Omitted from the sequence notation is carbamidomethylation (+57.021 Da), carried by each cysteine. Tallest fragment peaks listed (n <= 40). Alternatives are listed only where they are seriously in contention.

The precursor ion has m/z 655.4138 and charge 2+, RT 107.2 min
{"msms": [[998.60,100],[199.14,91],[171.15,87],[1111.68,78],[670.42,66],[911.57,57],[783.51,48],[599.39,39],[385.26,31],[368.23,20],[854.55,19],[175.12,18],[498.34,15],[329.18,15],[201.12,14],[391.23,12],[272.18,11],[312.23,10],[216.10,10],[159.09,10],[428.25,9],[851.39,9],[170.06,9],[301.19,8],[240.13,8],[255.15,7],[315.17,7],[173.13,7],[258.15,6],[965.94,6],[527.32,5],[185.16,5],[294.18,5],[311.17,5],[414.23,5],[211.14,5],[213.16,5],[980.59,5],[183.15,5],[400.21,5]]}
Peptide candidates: {"VVLSGALATLPLR": "very strong"}
Formula: C60H108N16O16
Calculated monoisotopic mass: 1308.8129 Da
Precursor mass error: +0.1 ppm
Explained intensity: 88%
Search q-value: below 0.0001
Protein's organism: Ruegeria pomeroyi
Fragment annotation:
175.12,y1+ +R
385.26,y3+ +PL
498.34,y4+ +L
599.39,y5+ +T
670.42,y6+ +A
783.51,y7+ +L
854.55,y8+ +A
911.57,y9+ +G
998.60,y10+ +S
1111.68,y11+ +L
199.14,b2+ +VV
312.23,b3+ +L
527.32,b6+ +SGA
368.23,y3-NH3+
980.59,y10-H2O+
171.15,a2+
173.13,LS-CO internal
183.15,LP-CO internal
185.16,VL-CO internal
201.12,LS internal
211.14,LP internal
213.16,VL internal
216.10,SGA internal
240.13,LSG-H2O internal
258.15,LSG internal
329.18,LSGA internal

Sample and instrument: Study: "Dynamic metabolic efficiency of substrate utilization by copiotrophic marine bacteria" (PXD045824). Species in the dataset: Alteromonas macleodii and Ruegeria pomeroyi DSS-3. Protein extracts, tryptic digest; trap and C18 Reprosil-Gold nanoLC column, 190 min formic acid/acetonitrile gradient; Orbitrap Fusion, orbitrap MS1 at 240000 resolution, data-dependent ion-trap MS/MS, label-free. Proteins were digested with trypsin. The mass spectrometer was Orbitrap Fusion.